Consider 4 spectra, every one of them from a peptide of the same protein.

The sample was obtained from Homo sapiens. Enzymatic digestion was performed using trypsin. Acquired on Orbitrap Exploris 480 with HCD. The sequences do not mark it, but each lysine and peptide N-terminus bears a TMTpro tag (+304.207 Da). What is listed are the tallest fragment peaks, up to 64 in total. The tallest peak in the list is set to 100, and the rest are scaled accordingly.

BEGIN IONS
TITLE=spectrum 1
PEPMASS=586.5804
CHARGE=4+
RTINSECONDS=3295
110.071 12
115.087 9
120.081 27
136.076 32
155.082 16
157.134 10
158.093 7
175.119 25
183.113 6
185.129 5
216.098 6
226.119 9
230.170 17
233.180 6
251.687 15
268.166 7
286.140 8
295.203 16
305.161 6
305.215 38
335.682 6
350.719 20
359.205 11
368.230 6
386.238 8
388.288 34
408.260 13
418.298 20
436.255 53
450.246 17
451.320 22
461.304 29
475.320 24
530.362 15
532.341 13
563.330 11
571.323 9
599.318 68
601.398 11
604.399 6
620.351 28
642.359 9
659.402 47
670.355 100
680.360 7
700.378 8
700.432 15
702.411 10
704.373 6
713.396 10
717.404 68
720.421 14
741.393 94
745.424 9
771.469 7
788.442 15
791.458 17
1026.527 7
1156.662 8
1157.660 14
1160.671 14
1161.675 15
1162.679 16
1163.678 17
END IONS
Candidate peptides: {"MYAALGDPKAPGLGAFR": "firm"}
Marked peaks:
imm. F 120.081
imm. Y 136.076
int PG 155.082
int AL-CO 157.134
y_1-NH3 158.093
y_1 175.119
int AL 185.129
int APG 226.119
int PGL 268.166
int LGD 286.140
y_2-NH3 305.161
intact tag 305.215
y_7++ 359.205
a_1 408.260
b_1 436.255
y_4 450.246
int PK 530.362
y_5 563.330
a_2 571.323
b_2 599.318
int PKA 601.398
y_6 620.351
a_3 642.359
y_10++ 659.402
b_3 670.355
y_7-NH3 700.378
int GDPK 702.411
a_4 713.396
y_7 717.404
b_4 741.393
y_12++ 745.424
y_8 788.442
b_7 1026.527

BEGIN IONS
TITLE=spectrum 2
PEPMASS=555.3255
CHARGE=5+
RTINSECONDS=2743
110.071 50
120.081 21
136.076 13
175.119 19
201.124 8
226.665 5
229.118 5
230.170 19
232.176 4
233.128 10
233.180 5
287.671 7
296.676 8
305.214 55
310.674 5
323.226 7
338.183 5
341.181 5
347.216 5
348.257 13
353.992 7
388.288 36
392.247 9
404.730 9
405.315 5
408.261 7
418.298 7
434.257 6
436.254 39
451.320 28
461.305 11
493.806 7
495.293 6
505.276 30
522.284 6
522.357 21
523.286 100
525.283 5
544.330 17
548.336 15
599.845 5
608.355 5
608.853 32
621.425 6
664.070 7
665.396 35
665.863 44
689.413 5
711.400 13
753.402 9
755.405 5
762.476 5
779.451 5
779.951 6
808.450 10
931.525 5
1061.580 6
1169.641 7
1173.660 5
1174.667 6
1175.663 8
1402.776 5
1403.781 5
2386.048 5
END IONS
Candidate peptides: {"MSPYKDILETHLREK": "firm"}
Marked peaks:
imm. H 110.071
imm. Y 136.076
int DI-CO 201.124
int DI 229.118
intact tag 305.214
a_1 408.261
b_1 436.254
y_1 451.320
y_5++ 493.806
a_2 495.293
b_2-H2O 505.276
b_2 523.286
y_6++ 544.330
int KD 548.336
b_5-NH3++ 599.845
b_5++ 608.355
y_7++ 608.853
y_11+++ 664.070
y_8++ 665.396
b_6++ 665.863
int YKD 711.400
y_10++ 779.451
y_10++ M+1 779.951
int PYKD 808.450

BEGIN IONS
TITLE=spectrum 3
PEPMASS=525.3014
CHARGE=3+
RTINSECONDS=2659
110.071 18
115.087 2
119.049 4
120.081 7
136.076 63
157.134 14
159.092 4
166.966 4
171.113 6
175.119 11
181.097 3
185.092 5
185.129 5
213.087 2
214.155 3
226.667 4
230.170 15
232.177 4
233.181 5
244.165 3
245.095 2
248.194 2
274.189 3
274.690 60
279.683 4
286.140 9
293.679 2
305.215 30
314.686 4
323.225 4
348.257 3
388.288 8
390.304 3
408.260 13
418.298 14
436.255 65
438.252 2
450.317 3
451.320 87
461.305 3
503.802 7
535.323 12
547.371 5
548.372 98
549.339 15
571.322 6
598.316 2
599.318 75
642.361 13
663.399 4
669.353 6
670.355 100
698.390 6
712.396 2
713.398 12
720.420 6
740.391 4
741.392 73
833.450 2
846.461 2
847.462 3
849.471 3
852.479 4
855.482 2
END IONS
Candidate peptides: {"MYAALGDPK": "firm"}
Marked peaks:
imm. Y 136.076
int AL-CO 157.134
int LG 171.113
int DP-CO 185.092
int AL 185.129
int DP 213.087
y_2++ 274.690
int LGD 286.140
intact tag 305.215
a_1 408.260
b_1 436.255
y_1 451.320
y_2 548.372
a_2 571.322
b_2 599.318
a_3 642.361
y_3 663.399
b_3 670.355
a_4 713.398
y_4 720.420
b_4 741.392

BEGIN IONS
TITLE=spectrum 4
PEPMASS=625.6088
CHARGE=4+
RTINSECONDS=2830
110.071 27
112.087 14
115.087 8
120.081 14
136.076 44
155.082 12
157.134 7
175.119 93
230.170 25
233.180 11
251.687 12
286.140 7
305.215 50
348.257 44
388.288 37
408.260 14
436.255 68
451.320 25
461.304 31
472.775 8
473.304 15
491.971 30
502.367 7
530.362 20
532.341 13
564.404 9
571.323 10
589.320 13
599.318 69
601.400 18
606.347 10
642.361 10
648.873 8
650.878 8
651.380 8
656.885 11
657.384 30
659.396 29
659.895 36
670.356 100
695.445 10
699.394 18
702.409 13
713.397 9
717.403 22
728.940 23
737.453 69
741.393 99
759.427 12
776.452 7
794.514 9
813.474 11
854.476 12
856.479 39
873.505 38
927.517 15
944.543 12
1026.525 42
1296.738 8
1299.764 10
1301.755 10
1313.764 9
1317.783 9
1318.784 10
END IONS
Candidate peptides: {"MYAALGDPKAPGLGAFRR": "firm"}
Marked peaks:
imm. R-NH3 112.087
imm. F 120.081
imm. Y 136.076
int PG 155.082
y_1 175.119
int LGD 286.140
intact tag 305.215
a_1 408.260
b_1 436.255
y_9++ 472.775
y_11+++ 491.971
int PK-CO 502.367
int PK 530.362
a_2 571.323
y_5-NH3 589.320
b_2 599.318
int PKA 601.400
y_5 606.347
a_3 642.361
b_3 670.356
y_6-NH3 702.409
a_4 713.397
y_11-NH3++ 728.940
y_11++ 737.453
b_4 741.393
y_7-NH3 759.427
y_7 776.452
b_5 854.476
y_8-NH3 856.479
y_8 873.505
y_9-NH3 927.517
y_9 944.543
b_7 1026.525

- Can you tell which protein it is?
  DNA-dependent protein kinase catalytic subunit (PRKDC, P78527).